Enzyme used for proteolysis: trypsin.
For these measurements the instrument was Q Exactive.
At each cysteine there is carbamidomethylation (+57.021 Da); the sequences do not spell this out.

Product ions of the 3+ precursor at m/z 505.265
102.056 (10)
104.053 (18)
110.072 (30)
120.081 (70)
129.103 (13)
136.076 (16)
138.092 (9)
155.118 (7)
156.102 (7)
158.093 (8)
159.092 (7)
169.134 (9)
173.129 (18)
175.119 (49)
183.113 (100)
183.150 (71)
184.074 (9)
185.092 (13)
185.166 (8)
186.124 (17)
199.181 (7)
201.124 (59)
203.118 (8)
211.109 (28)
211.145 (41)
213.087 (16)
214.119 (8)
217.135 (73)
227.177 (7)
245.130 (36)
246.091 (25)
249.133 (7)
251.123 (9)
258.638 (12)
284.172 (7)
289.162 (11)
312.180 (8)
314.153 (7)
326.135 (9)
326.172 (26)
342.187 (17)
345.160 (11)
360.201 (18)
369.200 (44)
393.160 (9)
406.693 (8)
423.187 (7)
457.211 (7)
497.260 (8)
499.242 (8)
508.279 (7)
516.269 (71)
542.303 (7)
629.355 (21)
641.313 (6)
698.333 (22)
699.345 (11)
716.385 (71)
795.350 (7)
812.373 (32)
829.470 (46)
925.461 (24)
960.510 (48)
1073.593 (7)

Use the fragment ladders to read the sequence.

A precursor at m/z 505.265 with charge 3+ means a neutral mass of 1512.773 Da.

y series, reading in from the C-terminus, initial value water plus a proton (19.018):
y1 175.119: +156.101 = R
y2 312.180: +137.061 = H
y3 369.200: +57.020 = G
y4 516.269: +147.069 = F
y5 629.355: +113.086 = L/I
y6 716.385: +87.030 = S
y7 829.470: +113.085 = L/I
y8 960.510: +131.040 = M
y9 1073.593: +113.083 = L/I
Mass difference, last y ion to MH+: 440.19 = a gap that this step does not resolve

These singly charged ions give only part of the sequence: [gap 440.19]LMLSLFGHR. Read L as L or I.

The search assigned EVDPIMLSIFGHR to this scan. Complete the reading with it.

- EVDP: calculated 440.191, observed 440.19
Peptide mass: 1512.776 Da (calculated).

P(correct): 0.99
Annotation: 175.119: y1+, 312.180: y2+, 369.200: y3+, 516.269: y4+, 258.638: y4++, 629.355: y5+, 716.385: y6+, 829.470: y7+, 960.510: y8+, 1073.593: y9+, 158.093: y1-NH3+, 499.242: y4-NH3+, 211.109: b2-H2O+, 326.135: b3-H2O+, 423.187: b4-H2O+, 102.056: a1+, 201.124: a2+, 183.150: internal PI-CO, 185.092: internal DP-CO, 211.145: internal PI, 213.087: internal DP, 245.130: internal IM, 326.172: internal DPI, 342.187: internal PIM, 457.211: internal DPIM, 542.303: internal PIMLS, 104.053: immonium M, 110.072: immonium H, 120.081: immonium F